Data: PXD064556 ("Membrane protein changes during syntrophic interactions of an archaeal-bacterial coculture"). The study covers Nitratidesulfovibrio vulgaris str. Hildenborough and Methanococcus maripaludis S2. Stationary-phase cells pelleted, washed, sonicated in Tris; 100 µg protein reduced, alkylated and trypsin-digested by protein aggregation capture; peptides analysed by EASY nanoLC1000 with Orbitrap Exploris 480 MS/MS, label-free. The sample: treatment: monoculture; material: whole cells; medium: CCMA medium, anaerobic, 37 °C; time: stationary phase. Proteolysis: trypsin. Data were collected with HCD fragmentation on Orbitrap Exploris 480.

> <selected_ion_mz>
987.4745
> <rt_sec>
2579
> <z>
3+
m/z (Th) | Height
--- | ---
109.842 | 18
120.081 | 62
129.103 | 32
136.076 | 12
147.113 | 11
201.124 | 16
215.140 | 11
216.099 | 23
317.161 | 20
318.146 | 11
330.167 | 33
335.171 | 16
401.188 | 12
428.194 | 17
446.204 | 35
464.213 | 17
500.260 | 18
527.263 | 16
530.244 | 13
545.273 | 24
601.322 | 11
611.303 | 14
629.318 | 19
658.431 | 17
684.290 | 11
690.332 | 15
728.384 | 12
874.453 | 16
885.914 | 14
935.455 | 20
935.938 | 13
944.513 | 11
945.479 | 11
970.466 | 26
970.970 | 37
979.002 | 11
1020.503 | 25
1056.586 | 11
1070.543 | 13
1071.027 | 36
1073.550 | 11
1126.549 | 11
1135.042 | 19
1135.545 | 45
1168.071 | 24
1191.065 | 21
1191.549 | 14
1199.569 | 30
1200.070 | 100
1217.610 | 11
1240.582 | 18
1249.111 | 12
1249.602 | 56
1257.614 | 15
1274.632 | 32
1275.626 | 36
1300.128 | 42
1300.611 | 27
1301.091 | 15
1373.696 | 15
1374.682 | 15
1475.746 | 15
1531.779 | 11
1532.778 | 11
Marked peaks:
immonium F: 120.081
y_1-H2O: 129.103
y_1: 147.113
b_3: 216.099
internal TVE: 330.167
b_5-H2O: 446.204
b_5: 464.213
b_6-H2O: 545.273
y_5: 684.290
y_17 2+: 970.466
y_17 2+ iso1: 970.970
y_20 2+: 1135.042
y_20 2+ iso1: 1135.545
y_21-NH3 2+: 1191.065
y_21 2+: 1199.569
y_10: 1240.582
y_22 2+: 1249.111
Candidates, best first:
  AGSFTVEETVAVVETAEGEKEIMM(+15.99)MQK [weak, 40%]
  AGSFTVEETVAVVETAEGEKEIMMM(+15.99)QK [very weak, 25%]
  AGSFTVEETVAVVETAEGEKEIM(+15.99)MMQK [very weak, 20%]
Protein: A-type ATP synthase subunit A (atpA, Q6LYE7)